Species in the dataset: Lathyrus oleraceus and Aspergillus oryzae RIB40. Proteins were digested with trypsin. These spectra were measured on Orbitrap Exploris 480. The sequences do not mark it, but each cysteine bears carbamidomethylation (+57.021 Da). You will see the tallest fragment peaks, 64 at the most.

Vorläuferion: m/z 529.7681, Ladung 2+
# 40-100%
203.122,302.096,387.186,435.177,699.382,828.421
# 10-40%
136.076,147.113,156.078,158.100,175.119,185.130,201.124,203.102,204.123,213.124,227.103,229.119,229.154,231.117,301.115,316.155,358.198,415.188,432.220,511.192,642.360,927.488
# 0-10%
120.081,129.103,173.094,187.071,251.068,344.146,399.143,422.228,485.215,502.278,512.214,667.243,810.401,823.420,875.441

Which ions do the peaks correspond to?
y1 175.119 | y3 432.220 | y5 642.360 | y6 699.382 | y7 828.421 | y8 927.488 | b2 231.117 | a2 203.122 | internal EG 187.071 | internal VE-CO 201.124 | internal VE 229.119 | a2+i 204.123

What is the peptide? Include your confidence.
MVEGPIQER (confidence 99%)

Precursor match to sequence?
Using the theoretical m/z of 529.7686, one obtains an error of -0.9 ppm.

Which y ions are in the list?
y1, y3, y5, y6, y7 and y8.

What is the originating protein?
DNA, SC206 (AO090206000110, Q2PIQ5, Aspergillus oryzae), residues 46 to 54.